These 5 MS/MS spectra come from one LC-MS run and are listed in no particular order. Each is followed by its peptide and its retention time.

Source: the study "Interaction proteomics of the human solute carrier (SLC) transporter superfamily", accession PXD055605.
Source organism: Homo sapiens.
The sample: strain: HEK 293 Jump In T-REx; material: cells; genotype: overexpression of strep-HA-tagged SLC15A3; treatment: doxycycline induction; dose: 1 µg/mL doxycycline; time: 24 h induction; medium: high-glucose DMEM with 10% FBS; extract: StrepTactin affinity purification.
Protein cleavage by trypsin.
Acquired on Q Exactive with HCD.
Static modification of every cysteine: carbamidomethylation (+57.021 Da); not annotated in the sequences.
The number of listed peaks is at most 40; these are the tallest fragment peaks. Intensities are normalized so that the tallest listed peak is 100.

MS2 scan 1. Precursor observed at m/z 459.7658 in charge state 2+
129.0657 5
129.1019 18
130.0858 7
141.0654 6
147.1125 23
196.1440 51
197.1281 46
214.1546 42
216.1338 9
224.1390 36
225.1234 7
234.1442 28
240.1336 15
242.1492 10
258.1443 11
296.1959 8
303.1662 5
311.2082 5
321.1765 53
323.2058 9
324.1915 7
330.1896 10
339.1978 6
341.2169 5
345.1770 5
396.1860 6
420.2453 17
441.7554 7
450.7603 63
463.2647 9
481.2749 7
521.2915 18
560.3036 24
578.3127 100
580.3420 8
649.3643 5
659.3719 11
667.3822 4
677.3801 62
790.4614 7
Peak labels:
* 147.1125 = y_1 +K
* 234.1442 = y_2 +S
* 321.1765 = y_3 +S
* 420.2453 = y_4 +V
* 521.2915 = y_5 +T
* 578.3127 = y_6 +G
* 677.3801 = y_7 +V
* 339.1978 = y_7^2
* 790.4614 = y_8 +L
* 242.1492 = b_2 +QL
* 341.2169 = b_3 +V
* 129.1019 = y_1-H2O
* 130.0858 = y_1-NH3
* 216.1338 = y_2-H2O
* 303.1662 = y_3-H2O
* 560.3036 = y_6-H2O
* 659.3719 = y_7-H2O
* 330.1896 = y_7-H2O^2
* 224.1390 = b_2-H2O
* 225.1234 = b_2-NH3
* 323.2058 = b_3-H2O
* 324.1915 = b_3-NH3
* 481.2749 = b_5-H2O
* 580.3420 = b_6-H2O
* 667.3822 = b_7-H2O
* 214.1546 = a_2
* 450.7603 = precursor-H2O^2
* 240.1336 = int(VGT-H2O)
* 258.1443 = int(VGT)
* 345.1770 = int(GTVS)
Putative peptide: QLVGTVSSK (99%)
Retention time: 34.8 min

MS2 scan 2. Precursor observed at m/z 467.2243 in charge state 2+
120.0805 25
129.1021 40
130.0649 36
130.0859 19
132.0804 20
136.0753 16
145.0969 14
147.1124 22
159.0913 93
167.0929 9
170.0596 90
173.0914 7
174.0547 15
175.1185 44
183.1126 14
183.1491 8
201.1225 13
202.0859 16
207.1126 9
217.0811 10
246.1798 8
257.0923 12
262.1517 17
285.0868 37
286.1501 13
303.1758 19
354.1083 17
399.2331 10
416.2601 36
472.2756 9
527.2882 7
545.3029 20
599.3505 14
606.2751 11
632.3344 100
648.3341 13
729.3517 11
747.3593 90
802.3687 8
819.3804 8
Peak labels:
* 175.1185 = y_1 +R
* 303.1758 = y_2 +Q
* 416.2601 = y_3 +L
* 545.3029 = y_4 +E
* 632.3344 = y_5 +S
* 747.3593 = y_6 +D
* 286.1501 = y_2-NH3
* 399.2331 = y_3-NH3
* 527.2882 = y_4-H2O
* 729.3517 = y_6-H2O
* 217.0811 = int(SE)
* 159.0913 = Imm-W
Putative peptide: WDSELQR (99%)
Retention time: 45.4 min

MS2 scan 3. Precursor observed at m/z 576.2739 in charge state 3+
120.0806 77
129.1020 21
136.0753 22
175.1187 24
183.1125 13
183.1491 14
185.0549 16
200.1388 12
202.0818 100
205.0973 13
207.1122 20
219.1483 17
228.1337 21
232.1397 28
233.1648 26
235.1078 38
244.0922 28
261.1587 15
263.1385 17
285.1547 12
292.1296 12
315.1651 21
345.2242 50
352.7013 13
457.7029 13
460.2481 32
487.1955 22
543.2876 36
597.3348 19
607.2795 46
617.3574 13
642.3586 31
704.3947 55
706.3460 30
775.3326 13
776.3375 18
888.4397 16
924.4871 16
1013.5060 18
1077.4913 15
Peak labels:
* 175.1187 = y_1 +R
* 232.1397 = y_2 +G
* 345.2242 = y_3 +L
* 460.2481 = y_4 +D
* 607.2795 = y_5 +M[Oxidation]
* 706.3460 = y_6 +V
* 1077.4913 = y_10
* 202.0818 = b_2 +SN
* 315.1651 = b_3 +L
* 543.2876 = y_5-CH4SO
* 642.3586 = y_6-CH4SO
* 185.0549 = b_2-NH3
* 200.1388 = int(NL-CO)
* 205.0973 = int(FG)
* 207.1122 = int(SF-CO)
* 228.1337 = int(NL)
* 235.1078 = int(SF)
* 244.0922 = int(DQ)
* 292.1296 = int(SFG)
* 120.0806 = Imm-F
Putative peptide: SNLTSFGADQVM[Oxidation]DLGR (99%)
Retention time: 87.8 min

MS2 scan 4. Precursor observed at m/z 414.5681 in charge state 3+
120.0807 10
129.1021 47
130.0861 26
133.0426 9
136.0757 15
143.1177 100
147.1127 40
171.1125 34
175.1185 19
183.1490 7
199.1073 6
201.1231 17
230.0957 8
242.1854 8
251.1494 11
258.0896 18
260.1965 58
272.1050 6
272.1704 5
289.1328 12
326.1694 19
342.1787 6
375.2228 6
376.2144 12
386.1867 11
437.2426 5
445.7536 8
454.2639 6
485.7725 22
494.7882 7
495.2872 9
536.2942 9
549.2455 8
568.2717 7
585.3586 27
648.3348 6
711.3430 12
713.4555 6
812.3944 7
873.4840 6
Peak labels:
* 147.1127 = y_1 +K
* 260.1965 = y_2 +I
* 375.2228 = y_3 +D
* 585.3586 = y_5 +PI
* 713.4555 = y_6 +K
* 873.4840 = y_7 +C
* 437.2426 = y_7^2
* 485.7725 = y_8^2 +P
* 536.2942 = y_9^2 +T
* 171.1125 = b_2 +GI
* 129.1021 = y_1-H2O
* 130.0861 = y_1-NH3
* 242.1854 = y_2-H2O
* 143.1177 = a_2
* 199.1073 = int(TP)
* 230.0957 = int(PC-CO)
* 258.0896 = int(PC)
* 289.1328 = int(CK)
* 326.1694 = int(PID)
* 386.1867 = int(PCK)
* 454.2639 = int(KPID)
* 711.3430 = int(PCKPID)
* 133.0426 = Imm-C(cam)
Putative peptide: GITPCKPIDIK (99%)
Retention time: 53.8 min

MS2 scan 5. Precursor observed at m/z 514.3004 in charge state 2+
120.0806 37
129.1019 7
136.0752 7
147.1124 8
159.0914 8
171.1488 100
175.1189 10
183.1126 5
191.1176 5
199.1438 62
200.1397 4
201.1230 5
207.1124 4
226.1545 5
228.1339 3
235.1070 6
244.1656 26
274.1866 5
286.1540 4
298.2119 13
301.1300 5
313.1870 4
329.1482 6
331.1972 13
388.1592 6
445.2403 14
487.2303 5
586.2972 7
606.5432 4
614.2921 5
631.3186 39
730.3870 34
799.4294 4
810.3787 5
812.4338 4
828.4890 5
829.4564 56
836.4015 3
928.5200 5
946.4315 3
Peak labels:
* 147.1124 = y_1 +K
* 244.1656 = y_2 +P
* 331.1972 = y_3 +S
* 445.2403 = y_4 +N
* 631.3186 = y_5 +W
* 730.3870 = y_6 +V
* 829.4564 = y_7 +V
* 928.5200 = y_8 +V
* 199.1438 = b_2 +VV
* 298.2119 = b_3 +V
* 129.1019 = y_1-H2O
* 226.1545 = y_2-H2O
* 313.1870 = y_3-H2O
* 614.2921 = y_5-NH3
* 812.4338 = y_7-NH3
* 171.1488 = a_2
* 286.1540 = int(VW)
* 301.1300 = int(WN)
* 388.1592 = int(WNS)
* 487.2303 = int(VWNS)
* 159.0914 = Imm-W
Putative peptide: VVVVWNSPK (99%)
Retention time: 70.3 min